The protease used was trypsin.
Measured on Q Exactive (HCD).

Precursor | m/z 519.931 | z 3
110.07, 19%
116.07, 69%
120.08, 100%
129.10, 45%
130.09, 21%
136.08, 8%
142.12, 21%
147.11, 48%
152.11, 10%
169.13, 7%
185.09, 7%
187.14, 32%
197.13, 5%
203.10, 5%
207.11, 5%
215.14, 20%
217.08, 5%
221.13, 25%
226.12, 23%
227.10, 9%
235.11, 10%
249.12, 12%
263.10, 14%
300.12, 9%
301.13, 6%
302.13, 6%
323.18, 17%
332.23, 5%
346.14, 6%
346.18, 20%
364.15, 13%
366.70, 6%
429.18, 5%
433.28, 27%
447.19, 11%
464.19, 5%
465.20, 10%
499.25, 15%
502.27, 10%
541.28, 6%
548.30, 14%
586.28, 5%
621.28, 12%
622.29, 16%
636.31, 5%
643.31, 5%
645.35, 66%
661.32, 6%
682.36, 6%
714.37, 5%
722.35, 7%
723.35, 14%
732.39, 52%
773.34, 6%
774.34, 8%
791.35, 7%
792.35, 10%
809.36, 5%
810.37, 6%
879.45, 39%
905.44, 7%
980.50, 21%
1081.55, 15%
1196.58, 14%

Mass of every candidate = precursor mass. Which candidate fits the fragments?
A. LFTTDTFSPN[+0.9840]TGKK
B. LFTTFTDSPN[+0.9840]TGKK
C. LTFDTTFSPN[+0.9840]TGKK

C, sequence LTFDTTFSPN[+0.9840]TGKK. Compare the matched b and y ions: 11 for A, 9 for B and 14 for C.

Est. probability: 99%
Interpreted peaks: Imm-F = 120.08; y6 = 645.35; y7 = 732.39; y1 = 147.11; y1-H2O = 129.10; y8 = 879.45; a2 = 187.14; y4 = 433.28; int TF-CO = 221.13; y9 = 980.50; y1-NH3 = 130.09; b2 = 215.14; y6^2 = 323.18; y10 = 1081.55; int PN[+0.9840]TGK = 499.25; y11 = 1196.58; y5 = 548.30; int FD = 263.10; int TFD = 364.15; int TF = 249.12; int FSPN[+0.9840] = 447.19; int TFDT = 465.20; int FS = 235.11; int SPN[+0.9840] = 300.12; int SP = 185.09; int TFD-H2O = 346.14; b6-H2O = 661.32; y7^2 = 366.70; y10^2 = 541.28; y3 = 332.23; int DT = 217.08; y7-H2O = 714.37; b2-H2O = 197.13; int TT = 203.10; int FS-CO = 207.11